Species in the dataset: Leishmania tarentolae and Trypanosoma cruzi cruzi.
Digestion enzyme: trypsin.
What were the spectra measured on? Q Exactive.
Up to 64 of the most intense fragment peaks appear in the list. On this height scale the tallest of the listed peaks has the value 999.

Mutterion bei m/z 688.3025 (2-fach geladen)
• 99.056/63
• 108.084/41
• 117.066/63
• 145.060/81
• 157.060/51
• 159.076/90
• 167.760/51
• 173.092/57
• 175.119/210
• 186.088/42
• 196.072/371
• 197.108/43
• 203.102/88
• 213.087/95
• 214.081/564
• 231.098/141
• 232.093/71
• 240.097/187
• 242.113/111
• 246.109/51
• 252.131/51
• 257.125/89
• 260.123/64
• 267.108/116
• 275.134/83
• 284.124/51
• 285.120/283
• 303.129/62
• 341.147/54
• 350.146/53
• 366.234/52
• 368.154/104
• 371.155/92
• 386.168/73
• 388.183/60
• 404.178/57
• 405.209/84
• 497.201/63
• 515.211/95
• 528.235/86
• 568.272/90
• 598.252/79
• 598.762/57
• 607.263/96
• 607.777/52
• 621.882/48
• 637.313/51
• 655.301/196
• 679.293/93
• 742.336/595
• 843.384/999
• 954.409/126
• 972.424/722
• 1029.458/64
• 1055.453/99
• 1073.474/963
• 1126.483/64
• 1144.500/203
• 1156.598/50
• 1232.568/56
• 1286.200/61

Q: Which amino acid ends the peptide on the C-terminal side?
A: The residue is arginine (R).

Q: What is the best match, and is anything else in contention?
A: GSSATETSSYTER
Confidence in the match: very strong, 99%

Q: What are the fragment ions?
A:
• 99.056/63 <?>
• 108.084/41 <?>
• 117.066/63 <a2>
• 145.060/81 <b2>
• 157.060/51 <?>
• 159.076/90 <int. SA>
• 167.760/51 <?>
• 173.092/57 <int. AT>
• 175.119/210 <y1>
• 186.088/42 <?>
• 196.072/371 <?>
• 197.108/43 <?>
• 203.102/88 <int. TE-CO>
• 213.087/95 <int. TE-H2O>
• 214.081/564 <b3-H2O>
• 231.098/141 <int. TE>
• 232.093/71 <b3>
• 240.097/187 <?>
• 242.113/111 <int. SAT-H2O>
• 246.109/51 <int. SSA>
• 252.131/51 <?>
• 257.125/89 <?>
• 260.123/64 <int. SAT>
• 267.108/116 <?>
• 275.134/83 <a4>
• 284.124/51 <?>
• 285.120/283 <b4-H2O>
• 303.129/62 <b4>
• 341.147/54 <?>
• 350.146/53 <?>
• 366.234/52 <?>
• 368.154/104 <?>
• 371.155/92 <?>
• 386.168/73 <b5-H2O>
• 388.183/60 <y3-NH3>
• 404.178/57 <b5>
• 405.209/84 <y3>
• 497.201/63 <?>
• 515.211/95 <b6-H2O>
• 528.235/86 <y9-H2O²⁺>
• 568.272/90 <y4>
• 598.252/79 <?>
• 598.762/57 <?>
• 607.263/96 <?>
• 607.777/52 <?>
• 621.882/48 <?>
• 637.313/51 <?>
• 655.301/196 <y5>
• 679.293/93 <p-H2O²⁺>
• 742.336/595 <y6>
• 843.384/999 <y7>
• 954.409/126 <y8-H2O>
• 972.424/722 <y8>
• 1029.458/64 <?>
• 1055.453/99 <y9-H2O>
• 1073.474/963 <y9>
• 1126.483/64 <?>
• 1144.500/203 <y10>
• 1156.598/50 <?>
• 1232.568/56 <?>
• 1286.200/61 <?>

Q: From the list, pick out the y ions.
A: y1, y3, y4, y5, y6, y7, y8, y9 and y10.

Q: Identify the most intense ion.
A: That's y7 at m/z 843.384, in other words the last 7 residues (TSSYTER), charge 1+.

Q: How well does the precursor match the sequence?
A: Error in ppm: +0.4 (calculated m/z 688.3022).